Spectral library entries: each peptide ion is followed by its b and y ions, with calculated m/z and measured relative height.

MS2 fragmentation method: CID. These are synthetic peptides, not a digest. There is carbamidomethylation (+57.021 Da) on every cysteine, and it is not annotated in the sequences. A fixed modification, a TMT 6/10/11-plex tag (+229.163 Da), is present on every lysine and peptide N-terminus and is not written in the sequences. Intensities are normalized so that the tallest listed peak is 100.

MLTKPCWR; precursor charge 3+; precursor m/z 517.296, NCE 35
peak 175.119 / 7 = y1
peak 361.198 / 13 = y2
peak 466.804 / 100 = b4^2
peak 474.295 / 7 = b2
peak 488.273 / 18 = y5^2
peak 538.797 / 9 = y6^2
peak 575.342 / 5 = b3
peak 595.339 / 74 = y7^2
peak 618.282 / 18 = y4
peak 688.385 / 23 = b7^2
peak 932.600 / 1 = b4

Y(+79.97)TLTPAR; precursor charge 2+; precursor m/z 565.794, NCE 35
peak 175.119 / 4 = y1
peak 343.209 / 17 = y3
peak 444.257 / 4 = y4
peak 473.200 / 2 = b1
peak 557.341 / 100 = y5
peak 574.248 / 1 = b2
peak 658.388 / 2 = y6
peak 687.332 / 4 = b3
peak 788.379 / 9 = b4
peak 956.469 / 8 = b6

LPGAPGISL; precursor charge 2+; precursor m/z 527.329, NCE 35
peak 219.134 / 30 = y2
peak 332.218 / 1 = y3
peak 343.254 / 14 = b1
peak 440.307 / 1 = b2
peak 486.292 / 94 = y5
peak 497.328 / 2 = b3
peak 568.366 / 100 = b4
peak 711.404 / 15 = y8
peak 722.440 / 5 = b6
peak 835.524 / 78 = b7
peak 922.556 / 1 = b8

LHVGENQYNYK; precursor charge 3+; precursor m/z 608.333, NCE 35
peak 290.194 / 1 = b3^2
peak 318.705 / 4 = b4^2
peak 343.254 / 3 = b1
peak 376.276 / 44 = y1
peak 383.226 / 11 = b5^2
peak 408.726 / 2 = y4^2
peak 440.248 / 19 = b6^2
peak 472.756 / 2 = y5^2
peak 480.313 / 23 = b2
peak 504.277 / 100 = b7^2
peak 529.777 / 3 = y6^2
peak 539.339 / 54 = y2
peak 579.382 / 13 = b3
peak 585.809 / 44 = b8^2
peak 594.298 / 1 = y7^2
peak 622.809 / 2 = y8^2
peak 636.403 / 16 = b4
peak 642.830 / 80 = b9^2
peak 653.382 / 89 = y3
peak 672.343 / 11 = y9^2
peak 724.362 / 46 = b10^2
peak 740.873 / 1 = y10^2
peak 765.446 / 14 = b5
peak 816.445 / 49 = y4
peak 879.489 / 11 = b6
peak 944.504 / 4 = y5
peak 1007.547 / 6 = b7
peak 1058.547 / 2 = y6
peak 1170.610 / 2 = b8

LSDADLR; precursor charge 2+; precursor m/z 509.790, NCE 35
peak 175.119 / 8 = y1
peak 288.203 / 85 = y2
peak 343.254 / 5 = b1
peak 430.286 / 2 = b2
peak 474.267 / 30 = y4
peak 545.313 / 43 = b3
peak 616.350 / 3 = b4
peak 676.326 / 6 = y6
peak 731.377 / 100 = b5
peak 844.461 / 9 = b6